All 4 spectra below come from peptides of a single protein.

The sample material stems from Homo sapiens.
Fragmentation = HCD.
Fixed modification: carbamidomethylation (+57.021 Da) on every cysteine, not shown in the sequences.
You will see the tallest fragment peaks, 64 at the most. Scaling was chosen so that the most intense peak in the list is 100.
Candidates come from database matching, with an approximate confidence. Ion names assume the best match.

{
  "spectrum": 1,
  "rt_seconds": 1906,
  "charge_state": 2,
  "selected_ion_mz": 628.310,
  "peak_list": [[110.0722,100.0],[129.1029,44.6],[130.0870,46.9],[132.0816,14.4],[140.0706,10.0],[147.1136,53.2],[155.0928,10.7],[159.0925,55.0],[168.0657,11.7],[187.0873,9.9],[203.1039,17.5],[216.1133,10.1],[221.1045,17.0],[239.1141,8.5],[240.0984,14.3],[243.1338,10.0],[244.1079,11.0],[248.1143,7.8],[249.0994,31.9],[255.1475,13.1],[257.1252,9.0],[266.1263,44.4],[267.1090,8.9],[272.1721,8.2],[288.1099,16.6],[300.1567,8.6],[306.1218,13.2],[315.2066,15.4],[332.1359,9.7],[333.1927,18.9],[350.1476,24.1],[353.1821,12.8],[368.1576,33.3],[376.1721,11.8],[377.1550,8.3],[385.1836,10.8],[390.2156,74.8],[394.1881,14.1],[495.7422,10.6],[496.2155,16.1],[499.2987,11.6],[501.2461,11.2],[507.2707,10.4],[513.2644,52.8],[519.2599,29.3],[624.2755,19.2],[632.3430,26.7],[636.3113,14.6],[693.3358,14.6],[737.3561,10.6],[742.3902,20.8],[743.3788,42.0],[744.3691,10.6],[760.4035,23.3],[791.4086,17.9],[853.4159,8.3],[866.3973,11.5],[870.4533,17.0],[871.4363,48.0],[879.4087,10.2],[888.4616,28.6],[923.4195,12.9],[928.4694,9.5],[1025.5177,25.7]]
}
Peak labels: 147.1136 = y1; 333.1927 = y2; 390.2156 = y3; 519.2599 = y4; 632.3430 = y5; 760.4035 = y6; 888.4616 = y7; 1025.5177 = y8; 513.2644 = y8++; 368.1576 = b3; 496.2155 = b4; 624.2755 = b5; 737.3561 = b6; 866.3973 = b7; 923.4195 = b8; 129.1029 = y1-H2O; 130.0870 = y1-NH3; 501.2461 = y4-H2O; 742.3902 = y6-H2O; 743.3788 = y6-NH3; 870.4533 = y7-H2O; 871.4363 = y7-NH3; 350.1476 = b3-H2O; 203.1039 = a2; 216.1133 = internal-GW-CO; 239.1141 = internal-EH-CO; 243.1338 = internal-LE; 244.1079 = internal-GW; 249.0994 = internal-EH-H2O; 257.1252 = internal-QQ; 266.1263 = internal-HQ; 267.1090 = internal-EH; 300.1567 = internal-LEG; 507.2707 = internal-HQQL; 110.0722 = imm(H); 159.0925 = imm(W)
Likeliest peptide: TEHQQLEGWK
Chance of being right: 0.99

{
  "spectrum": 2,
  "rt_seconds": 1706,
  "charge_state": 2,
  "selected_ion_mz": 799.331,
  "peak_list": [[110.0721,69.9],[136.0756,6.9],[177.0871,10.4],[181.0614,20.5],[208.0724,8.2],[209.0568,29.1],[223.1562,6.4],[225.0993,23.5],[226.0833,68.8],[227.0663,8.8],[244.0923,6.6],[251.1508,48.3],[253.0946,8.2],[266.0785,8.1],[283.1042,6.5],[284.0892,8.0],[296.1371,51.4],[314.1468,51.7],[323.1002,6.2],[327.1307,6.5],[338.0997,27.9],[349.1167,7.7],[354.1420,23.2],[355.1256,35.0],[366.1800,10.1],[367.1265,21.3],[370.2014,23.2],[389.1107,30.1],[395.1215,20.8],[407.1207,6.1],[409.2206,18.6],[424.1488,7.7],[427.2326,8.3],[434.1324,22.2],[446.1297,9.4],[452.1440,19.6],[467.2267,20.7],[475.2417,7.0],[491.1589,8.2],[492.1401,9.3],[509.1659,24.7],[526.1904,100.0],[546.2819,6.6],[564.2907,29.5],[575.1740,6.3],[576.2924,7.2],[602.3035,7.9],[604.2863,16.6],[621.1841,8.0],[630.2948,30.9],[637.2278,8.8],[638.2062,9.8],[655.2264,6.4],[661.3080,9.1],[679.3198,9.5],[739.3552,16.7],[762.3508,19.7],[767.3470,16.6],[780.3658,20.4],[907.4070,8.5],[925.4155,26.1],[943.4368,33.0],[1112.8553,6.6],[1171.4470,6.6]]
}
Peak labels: 177.0871 = y2; 314.1468 = y3; 427.2326 = y4; 564.2907 = y5; 679.3198 = y6; 780.3658 = y7; 943.4368 = y8; 226.0833 = b2; 355.1256 = b3; 526.1904 = b5; 655.2264 = b6; 1171.4470 = b10; 296.1371 = y3-H2O; 409.2206 = y4-H2O; 546.2819 = y5-H2O; 661.3080 = y6-H2O; 762.3508 = y7-H2O; 925.4155 = y8-H2O; 208.0724 = b2-H2O; 209.0568 = b2-NH3; 338.0997 = b3-NH3; 452.1440 = b4-NH3; 509.1659 = b5-NH3; 637.2278 = b6-H2O; 638.2062 = b6-NH3; 327.1307 = a3; 223.1562 = internal-HL-CO; 225.0993 = internal-HS; 244.0923 = internal-NE; 251.1508 = internal-HL; 253.0946 = internal-DH; 354.1420 = internal-TDH; 366.1800 = internal-DHL; 467.2267 = internal-TDHL; 475.2417 = internal-HLHS; 110.0721 = imm(H); 136.0756 = imm(Y)
Likeliest peptide: (-17.03)-QNENGEYTDHLHSA
Chance of being right: 0.99

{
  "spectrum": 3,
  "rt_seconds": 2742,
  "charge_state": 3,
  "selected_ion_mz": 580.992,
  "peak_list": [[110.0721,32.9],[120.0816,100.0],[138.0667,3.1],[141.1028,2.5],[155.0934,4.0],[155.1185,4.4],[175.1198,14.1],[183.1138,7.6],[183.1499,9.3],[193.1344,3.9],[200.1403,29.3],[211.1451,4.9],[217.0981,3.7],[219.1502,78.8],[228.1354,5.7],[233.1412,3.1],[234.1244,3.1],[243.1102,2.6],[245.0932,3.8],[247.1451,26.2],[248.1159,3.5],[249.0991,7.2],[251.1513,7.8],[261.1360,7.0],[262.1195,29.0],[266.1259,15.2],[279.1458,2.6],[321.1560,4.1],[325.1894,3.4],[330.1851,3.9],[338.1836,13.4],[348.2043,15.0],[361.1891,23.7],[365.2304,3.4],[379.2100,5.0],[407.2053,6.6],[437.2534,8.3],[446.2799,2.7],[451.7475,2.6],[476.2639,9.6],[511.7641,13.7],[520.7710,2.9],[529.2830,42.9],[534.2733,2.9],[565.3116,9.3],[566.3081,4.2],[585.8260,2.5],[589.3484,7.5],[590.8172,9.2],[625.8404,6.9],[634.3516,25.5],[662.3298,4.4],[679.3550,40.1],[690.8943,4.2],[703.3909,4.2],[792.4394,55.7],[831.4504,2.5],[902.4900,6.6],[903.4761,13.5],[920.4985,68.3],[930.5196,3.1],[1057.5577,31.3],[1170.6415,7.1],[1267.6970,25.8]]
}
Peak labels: 175.1198 = y1; 338.1836 = y2; 437.2534 = y3; 565.3116 = y4; 679.3550 = y5; 792.4394 = y6; 920.4985 = y7; 1057.5577 = y8; 529.2830 = y8++; 1170.6415 = y9; 585.8260 = y9++; 1267.6970 = y10; 634.3516 = y10++; 690.8943 = y11++; 247.1451 = b2; 361.1891 = b3; 321.1560 = y2-NH3; 662.3298 = y5-NH3; 903.4761 = y7-NH3; 520.7710 = y8-NH3++; 625.8404 = y10-NH3++; 219.1502 = a2; 183.1499 = internal-IP-CO; 200.1403 = internal-NI-CO; 211.1451 = internal-IP; 228.1354 = internal-NI; 234.1244 = internal-FN-CO; 243.1102 = internal-NQ; 251.1513 = internal-LH; 262.1195 = internal-FN; 266.1259 = internal-HQ; 325.1894 = internal-NIP; 348.2043 = internal-PLH; 379.2100 = internal-LHQ; 476.2639 = internal-PLHQ; 589.3484 = internal-PLHQI; 703.3909 = internal-PLHQIN; 110.0721 = imm(H); 120.0816 = imm(F)
Likeliest peptide: VFNIPLHQINQVYR
Chance of being right: 0.99

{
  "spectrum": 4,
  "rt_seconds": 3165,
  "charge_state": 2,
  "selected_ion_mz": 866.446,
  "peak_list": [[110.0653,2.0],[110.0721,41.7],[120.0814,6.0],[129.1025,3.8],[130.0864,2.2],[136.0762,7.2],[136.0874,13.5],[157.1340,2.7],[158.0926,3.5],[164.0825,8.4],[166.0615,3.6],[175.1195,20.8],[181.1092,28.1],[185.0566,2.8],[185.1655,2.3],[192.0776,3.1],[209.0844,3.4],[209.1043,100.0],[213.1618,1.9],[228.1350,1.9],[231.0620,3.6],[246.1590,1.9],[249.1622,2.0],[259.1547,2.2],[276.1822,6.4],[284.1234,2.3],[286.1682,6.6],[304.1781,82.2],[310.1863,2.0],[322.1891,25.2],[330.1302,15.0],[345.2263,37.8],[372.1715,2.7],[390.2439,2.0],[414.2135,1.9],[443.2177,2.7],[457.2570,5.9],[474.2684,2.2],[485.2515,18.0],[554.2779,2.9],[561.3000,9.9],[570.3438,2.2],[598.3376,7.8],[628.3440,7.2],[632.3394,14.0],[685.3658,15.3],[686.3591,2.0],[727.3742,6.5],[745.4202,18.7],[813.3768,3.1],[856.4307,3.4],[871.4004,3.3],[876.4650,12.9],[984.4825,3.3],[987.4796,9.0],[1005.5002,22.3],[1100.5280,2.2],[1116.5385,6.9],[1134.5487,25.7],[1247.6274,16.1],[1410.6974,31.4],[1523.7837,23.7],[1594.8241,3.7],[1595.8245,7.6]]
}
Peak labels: 175.1195 = y1; 246.1590 = y2; 345.2263 = y3; 474.2684 = y4; 561.3000 = y5; 632.3394 = y6; 745.4202 = y7; 876.4650 = y8; 1005.5002 = y9; 1134.5487 = y10; 1247.6274 = y11; 1410.6974 = y12; 1523.7837 = y13; 1594.8241 = y14; 209.1043 = b2; 322.1891 = b3; 485.2515 = b4; 598.3376 = b5; 727.3742 = b6; 856.4307 = b7; 158.0926 = y1-NH3; 1116.5385 = y10-H2O; 304.1781 = b3-H2O; 181.1092 = a2; 457.2570 = a4; 570.3438 = a5; 110.0721 = imm(H); 136.0762 = imm(Y)
Likeliest peptide: HAIYLEEMIASEVAR
Chance of being right: 0.99

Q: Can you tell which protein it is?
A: Upstream-binding protein 1 (UBP1, Q9NZI7).

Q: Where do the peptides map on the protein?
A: TEHQQLEGWK (129-138), QNENGEYTDHLHSA (215-228), HAIYLEEMIASEVAR (466-480), VFNIPLHQINQVYR (485-498).

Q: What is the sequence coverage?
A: 10% coverage, from 53 of 540 residues.